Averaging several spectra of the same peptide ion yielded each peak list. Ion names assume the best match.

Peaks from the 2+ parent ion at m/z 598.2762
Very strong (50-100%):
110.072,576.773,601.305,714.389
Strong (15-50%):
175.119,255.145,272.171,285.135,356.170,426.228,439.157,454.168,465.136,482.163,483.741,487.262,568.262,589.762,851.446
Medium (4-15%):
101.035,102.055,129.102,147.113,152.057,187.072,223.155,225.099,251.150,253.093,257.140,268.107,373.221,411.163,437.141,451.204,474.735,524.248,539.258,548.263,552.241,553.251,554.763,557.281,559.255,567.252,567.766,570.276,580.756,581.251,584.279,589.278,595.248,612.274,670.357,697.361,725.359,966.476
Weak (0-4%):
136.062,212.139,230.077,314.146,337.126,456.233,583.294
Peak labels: 175.119 = y1, 272.171 = y2, 373.221 = y3, 487.262 = y4, 601.305 = y5, 714.389 = y6, 851.446 = y7, 426.228 = y7 2+, 966.476 = y8, 483.741 = y8 2+, 548.263 = y9 2+, 101.035 = b1, 230.077 = b2, 482.163 = b4, 595.248 = b5, 255.145 = y2-NH3, 583.294 = y5-H2O, 584.279 = y5-NH3, 697.361 = y6-NH3, 474.735 = y8-H2O 2+, 539.258 = y9-H2O 2+, 454.168 = a4, 567.252 = a5, 589.762 = precursor-NH3 2+, 223.155 = int HI-CO, 225.099 = int DH-CO, 251.150 = int HI, 253.093 = int DH, 102.055 = Imm-E, 110.072 = Imm-H
Suggested sequence: [Carbamyl]-GEDHINNTPR
Match confidence: 0.99
Calculated monoisotopic mass: 1194.5378 Da
Share of listed intensity explained: 60%
Bonds covered: 9 of 9
Order not shown by the fragments: none

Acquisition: The sample was taken from Escherichia coli. MS2 fragmentation method: HCD.